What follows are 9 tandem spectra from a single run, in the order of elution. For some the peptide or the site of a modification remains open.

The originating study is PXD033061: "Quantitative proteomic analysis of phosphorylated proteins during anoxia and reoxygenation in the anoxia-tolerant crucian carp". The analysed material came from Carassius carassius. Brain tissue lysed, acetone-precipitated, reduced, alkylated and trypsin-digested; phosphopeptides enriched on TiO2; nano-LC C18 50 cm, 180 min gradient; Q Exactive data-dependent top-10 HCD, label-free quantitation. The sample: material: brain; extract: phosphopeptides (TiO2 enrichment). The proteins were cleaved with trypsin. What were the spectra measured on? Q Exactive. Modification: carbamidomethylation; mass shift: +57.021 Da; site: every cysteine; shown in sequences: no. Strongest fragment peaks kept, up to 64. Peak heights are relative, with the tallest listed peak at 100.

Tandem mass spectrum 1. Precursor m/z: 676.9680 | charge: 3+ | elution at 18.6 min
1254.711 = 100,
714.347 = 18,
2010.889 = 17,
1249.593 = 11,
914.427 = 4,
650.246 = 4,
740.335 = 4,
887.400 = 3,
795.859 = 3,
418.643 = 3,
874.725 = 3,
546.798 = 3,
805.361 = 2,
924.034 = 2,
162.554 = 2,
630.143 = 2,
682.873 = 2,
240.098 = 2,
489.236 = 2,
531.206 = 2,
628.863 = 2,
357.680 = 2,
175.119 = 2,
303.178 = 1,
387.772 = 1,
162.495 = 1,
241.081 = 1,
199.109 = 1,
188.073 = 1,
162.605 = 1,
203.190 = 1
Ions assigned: 714.35 [y6]; 1249.59 [y11]; 914.43 [y8]; 740.34 [y13^2]; 795.86 [y14-18^2]; 240.10 [b2-18]; 489.24 [y4]; 357.68 [y6^2]; 175.12 [y1]; 303.18 [y2]; 241.08 [b2-17]
Best candidate: QEYEETPTHAEPQGEQR - fairly confident
Formula: C84H125N25O34; Calculated mass: 2027.8821 Da; Precursor mass error: +0.0 ppm; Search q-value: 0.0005; Protein: Heterogeneous nuclear ribonucleoprotein U-like protein 1 (LOC113049740, A0A6P6KAI5); Location: 174-190; Precursor neutral mass: 2027.882 Da

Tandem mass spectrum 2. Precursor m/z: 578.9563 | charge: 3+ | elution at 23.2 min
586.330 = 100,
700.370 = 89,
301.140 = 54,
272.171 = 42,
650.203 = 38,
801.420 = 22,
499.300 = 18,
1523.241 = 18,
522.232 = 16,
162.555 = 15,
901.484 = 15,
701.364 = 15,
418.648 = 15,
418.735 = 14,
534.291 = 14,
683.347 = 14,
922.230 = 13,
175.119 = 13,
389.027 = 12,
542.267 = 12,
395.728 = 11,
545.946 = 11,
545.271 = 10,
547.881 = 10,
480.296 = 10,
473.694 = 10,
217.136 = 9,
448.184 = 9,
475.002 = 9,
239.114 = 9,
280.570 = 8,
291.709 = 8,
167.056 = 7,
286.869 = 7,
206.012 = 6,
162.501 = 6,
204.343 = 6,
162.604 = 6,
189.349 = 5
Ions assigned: 586.33 [y5]; 700.37 [y6]; 272.17 [y2]; 801.42 [y7]; 499.30 [y4]; 418.74 [b8-98^2]; 683.35 [y6-17]; 175.12 [y1]; 480.30 [b4]; 239.11 [internal TH]
Best candidate: KLTHSSS[+79.9663]LTNSNIPR - doubtful; KLTHS[+79.9663]SSLTNSNIPR - doubtful; KLTHSS[+79.9663]SLTNSNIPR - doubtful
Protein: Phosphodiesterase (LOC113069851, A0A6P6MPU1); Location: 312-326; Precursor neutral mass: 1733.847 Da

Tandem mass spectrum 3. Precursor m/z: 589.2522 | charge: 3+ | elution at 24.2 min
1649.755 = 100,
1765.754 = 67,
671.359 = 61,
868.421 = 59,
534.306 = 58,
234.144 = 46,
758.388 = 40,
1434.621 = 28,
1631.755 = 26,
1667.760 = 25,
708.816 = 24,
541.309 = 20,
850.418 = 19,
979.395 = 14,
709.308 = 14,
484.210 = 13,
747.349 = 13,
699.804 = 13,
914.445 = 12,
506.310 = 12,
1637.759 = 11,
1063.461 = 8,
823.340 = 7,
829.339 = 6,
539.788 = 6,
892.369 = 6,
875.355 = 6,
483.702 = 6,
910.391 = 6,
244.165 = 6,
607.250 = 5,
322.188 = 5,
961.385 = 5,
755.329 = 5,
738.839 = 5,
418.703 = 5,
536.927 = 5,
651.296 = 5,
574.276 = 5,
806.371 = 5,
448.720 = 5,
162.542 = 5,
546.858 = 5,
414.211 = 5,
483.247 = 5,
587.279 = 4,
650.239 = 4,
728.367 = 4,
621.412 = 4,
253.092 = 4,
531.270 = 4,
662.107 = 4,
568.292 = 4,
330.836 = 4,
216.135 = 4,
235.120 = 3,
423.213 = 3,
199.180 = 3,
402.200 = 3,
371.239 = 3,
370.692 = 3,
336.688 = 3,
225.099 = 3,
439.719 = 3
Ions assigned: 671.36 [b5]; 534.31 [b4]; 234.14 [y2]; 758.39 [b6]; 1434.62 [b12-98]; 699.80 [y12-98^2]; 914.45 [b8-98]; 506.31 [a4]; 823.34 [y7-18]; 910.39 [y8-98]; 607.25 [y5]; 414.21 [b7-98^2]; 531.27 [b9-98^2]; 216.14 [y2-18]; 371.24 [b3]; 370.69 [b6-18^2]
Best candidate: RLTYHSS[+79.9663]SFEEDSK - tentative; RLTYHSSS[+79.9663]FEEDSK - doubtful; RLTYHS[+79.9663]SSFEEDSK - doubtful
Precursor neutral mass: 1764.735 Da

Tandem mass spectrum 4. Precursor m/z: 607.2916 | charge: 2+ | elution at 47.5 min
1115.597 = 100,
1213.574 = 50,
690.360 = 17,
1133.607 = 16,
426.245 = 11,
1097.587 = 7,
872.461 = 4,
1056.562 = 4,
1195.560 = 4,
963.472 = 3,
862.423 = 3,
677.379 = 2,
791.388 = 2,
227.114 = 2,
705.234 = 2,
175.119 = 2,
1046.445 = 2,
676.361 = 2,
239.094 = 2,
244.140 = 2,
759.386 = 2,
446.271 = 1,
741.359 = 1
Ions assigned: 1213.57 [parent]; 690.36 [y6]; 426.25 [b4-98]; 872.46 [y8-98]; 227.11 [b2-17]; 175.12 [y1]; 244.14 [b2]; 759.39 [y7-98]
Best candidate: SRLS[+79.9663]PLSMSR - fairly confident
Formula: C46H85N16O18PS; Calculated mass: 1212.5686 Da; Precursor mass error: +0.0 ppm; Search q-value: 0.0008; Precursor neutral mass: 1212.569 Da

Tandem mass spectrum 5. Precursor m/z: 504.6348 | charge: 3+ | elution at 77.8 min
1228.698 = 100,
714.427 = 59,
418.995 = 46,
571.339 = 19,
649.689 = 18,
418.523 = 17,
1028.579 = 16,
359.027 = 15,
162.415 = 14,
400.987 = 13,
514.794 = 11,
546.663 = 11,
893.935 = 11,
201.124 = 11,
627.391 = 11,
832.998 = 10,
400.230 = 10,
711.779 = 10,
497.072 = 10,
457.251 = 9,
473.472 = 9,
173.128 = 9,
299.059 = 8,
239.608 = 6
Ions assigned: 1228.70 [y11]; 714.43 [y6]; 571.34 [b6]; 1028.58 [y9]; 514.79 [y9^2]; 201.12 [internal LS]; 627.39 [y5]; 400.23 [y3]; 173.13 [internal LS-28]
Best candidate: GLLSISNISVKPQR - fairly confident
Formula: C66H118N20O20; Calculated mass: 1510.8831 Da; Precursor mass error: -0.4 ppm; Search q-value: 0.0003; Precursor neutral mass: 1510.883 Da

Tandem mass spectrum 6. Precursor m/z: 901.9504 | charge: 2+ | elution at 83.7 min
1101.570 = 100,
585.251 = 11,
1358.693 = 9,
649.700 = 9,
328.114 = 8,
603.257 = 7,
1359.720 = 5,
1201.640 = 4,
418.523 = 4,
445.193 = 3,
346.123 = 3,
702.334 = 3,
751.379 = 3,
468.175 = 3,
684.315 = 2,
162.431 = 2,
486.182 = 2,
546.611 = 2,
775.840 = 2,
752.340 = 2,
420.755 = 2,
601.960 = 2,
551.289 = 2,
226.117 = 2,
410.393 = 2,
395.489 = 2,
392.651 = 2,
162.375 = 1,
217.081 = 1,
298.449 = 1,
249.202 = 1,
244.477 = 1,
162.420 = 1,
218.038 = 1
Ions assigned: 1101.57 [y9]; 585.25 [b6-18]; 1358.69 [y12]; 328.11 [b3-18]; 603.26 [b6]; 445.19 [b4]; 346.12 [b3]; 702.33 [b7]; 684.32 [b7-18]; 551.29 [y9^2]; 226.12 [internal PQ]; 217.08 [b2]
Best candidate: DTEVSAVPQNSQLTWK - fairly confident
Formula: C78H123N21O28; Calculated mass: 1801.8846 Da; Precursor mass error: +0.9 ppm; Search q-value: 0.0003; Protein: Striatin-3 (strn3, A0A6P6R9H5); Location: 146-161; Precursor neutral mass: 1801.886 Da

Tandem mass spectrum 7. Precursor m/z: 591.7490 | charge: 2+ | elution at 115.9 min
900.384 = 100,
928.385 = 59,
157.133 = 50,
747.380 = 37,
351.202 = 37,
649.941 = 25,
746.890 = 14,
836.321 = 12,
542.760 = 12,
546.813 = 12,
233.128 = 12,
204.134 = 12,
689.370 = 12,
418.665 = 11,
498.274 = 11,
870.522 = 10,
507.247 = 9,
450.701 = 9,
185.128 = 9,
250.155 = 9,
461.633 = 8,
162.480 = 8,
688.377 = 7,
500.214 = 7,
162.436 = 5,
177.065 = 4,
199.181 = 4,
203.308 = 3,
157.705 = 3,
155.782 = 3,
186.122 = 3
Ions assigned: 900.38 [y8-98]; 157.13 [a2]; 351.20 [y3]; 542.76 [parent-98^2]; 204.13 [y2]; 498.27 [y4]; 507.25 [y9-98^2]; 450.70 [y8-98^2]; 185.13 [b2]; 186.12 [y2-18]
Best candidate: AIS[+79.9663]SDMFFGK - tentative; AISS[+79.9663]DMFFGK - tentative
Protein: ADP-ribosylation factor GTPase-activating protein 3 (arfgap3, A0A6P6K177); Location: 407-416; Precursor neutral mass: 1181.483 Da

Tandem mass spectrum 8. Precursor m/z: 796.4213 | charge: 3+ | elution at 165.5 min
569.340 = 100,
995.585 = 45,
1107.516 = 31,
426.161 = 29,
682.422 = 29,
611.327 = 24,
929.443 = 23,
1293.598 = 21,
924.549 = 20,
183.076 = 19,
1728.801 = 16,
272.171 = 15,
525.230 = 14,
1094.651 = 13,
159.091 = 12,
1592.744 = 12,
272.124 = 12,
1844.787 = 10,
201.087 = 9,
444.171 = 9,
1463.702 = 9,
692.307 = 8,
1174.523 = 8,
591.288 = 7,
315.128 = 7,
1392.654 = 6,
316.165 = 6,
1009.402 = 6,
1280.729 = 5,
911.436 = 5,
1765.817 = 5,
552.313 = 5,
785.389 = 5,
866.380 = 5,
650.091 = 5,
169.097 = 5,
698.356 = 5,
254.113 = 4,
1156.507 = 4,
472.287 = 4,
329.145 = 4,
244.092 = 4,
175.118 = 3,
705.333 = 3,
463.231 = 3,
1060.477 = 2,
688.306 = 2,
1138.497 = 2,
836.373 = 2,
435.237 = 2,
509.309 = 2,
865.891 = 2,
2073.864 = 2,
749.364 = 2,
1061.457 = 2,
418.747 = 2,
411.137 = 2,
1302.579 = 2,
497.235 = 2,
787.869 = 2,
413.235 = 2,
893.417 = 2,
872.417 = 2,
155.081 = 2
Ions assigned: 569.34 [y5]; 995.59 [y9]; 1107.52 [b10]; 682.42 [y6]; 1293.60 [b11]; 924.55 [y8]; 183.08 [internal AE-18]; 1094.65 [y10]; 159.09 [imm(W)]; 1592.74 [b14]; 201.09 [internal AE]; 1463.70 [b13]; 692.31 [b6]; 1392.65 [b12]; 1280.73 [y11]; 552.31 [y5-17]; 866.38 [b8]; 169.10 [internal PA]; 472.29 [y4]; 175.12 [y1]; 411.14 [b3]; 787.87 [b14-18^2]; 413.24 [internal VAEI]
Best candidate: SRS[+79.9663]PALSSLQWVAEILPPSIR - leaning; S[+79.9663]RSPALSSLQWVAEILPPSIR - doubtful
Precursor neutral mass: 2386.242 Da

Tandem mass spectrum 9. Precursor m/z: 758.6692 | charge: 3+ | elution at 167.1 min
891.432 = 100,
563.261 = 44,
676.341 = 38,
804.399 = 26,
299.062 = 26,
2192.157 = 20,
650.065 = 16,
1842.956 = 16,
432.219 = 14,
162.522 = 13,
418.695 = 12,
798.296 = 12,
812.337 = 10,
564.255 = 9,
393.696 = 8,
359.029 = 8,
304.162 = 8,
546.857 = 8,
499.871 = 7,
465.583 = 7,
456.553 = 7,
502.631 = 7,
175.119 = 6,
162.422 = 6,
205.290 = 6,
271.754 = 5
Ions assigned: 891.43 [y7]; 563.26 [y4]; 676.34 [y5]; 804.40 [y6]; 432.22 [y3]; 393.70 [y6-18^2]; 304.16 [y2]; 175.12 [y1]
Best candidate: AS[+79.9663]STGDTDLLDNLSQLMQER - doubtful; ASS[+79.9663]TGDTDLLDNLSQLMQER - doubtful; ASST[+79.9663]GDTDLLDNLSQLMQER - doubtful; ASSTGDT[+79.9663]DLLDNLSQLMQER - doubtful
Protein: non-specific serine/threonine protein kinase (ttbk2b, A0A6P6RN00); Location: 829-848; Precursor neutral mass: 2272.986 Da